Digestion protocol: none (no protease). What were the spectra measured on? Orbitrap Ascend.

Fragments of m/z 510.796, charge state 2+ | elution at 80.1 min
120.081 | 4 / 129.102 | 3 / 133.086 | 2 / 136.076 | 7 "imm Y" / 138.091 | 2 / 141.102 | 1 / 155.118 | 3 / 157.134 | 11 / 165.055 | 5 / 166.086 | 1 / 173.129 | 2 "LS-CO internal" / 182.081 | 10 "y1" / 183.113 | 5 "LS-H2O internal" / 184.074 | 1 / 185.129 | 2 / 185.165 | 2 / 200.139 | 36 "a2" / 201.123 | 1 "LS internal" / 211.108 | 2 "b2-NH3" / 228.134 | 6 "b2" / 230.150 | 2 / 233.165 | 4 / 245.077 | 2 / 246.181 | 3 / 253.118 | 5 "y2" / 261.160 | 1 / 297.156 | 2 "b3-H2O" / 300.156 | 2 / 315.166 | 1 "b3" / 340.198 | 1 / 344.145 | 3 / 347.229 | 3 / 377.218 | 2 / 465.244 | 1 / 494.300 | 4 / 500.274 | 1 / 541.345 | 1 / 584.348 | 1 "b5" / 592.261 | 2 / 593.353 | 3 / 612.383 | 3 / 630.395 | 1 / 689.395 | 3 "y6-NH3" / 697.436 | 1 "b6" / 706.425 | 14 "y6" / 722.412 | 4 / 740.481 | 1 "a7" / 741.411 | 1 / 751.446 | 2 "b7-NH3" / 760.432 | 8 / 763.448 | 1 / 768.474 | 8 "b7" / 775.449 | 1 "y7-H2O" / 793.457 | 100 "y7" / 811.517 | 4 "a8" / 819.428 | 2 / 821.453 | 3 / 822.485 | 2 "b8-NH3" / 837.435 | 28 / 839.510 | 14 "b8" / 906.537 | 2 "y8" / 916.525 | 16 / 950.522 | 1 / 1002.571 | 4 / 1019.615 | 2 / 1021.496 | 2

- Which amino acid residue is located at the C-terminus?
  The residue is tyrosine (Y).

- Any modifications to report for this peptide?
  No modification to report.

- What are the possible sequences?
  {"NLSIRIAAY": 0.99}
Probable second peptide in the scan: ALDEVFTKV (2+, m/z 511.28): b2 185.13, y2 246.18, b3 300.16, y3 347.23, y4 494.30, y6 722.41, y7 837.44, y8 950.52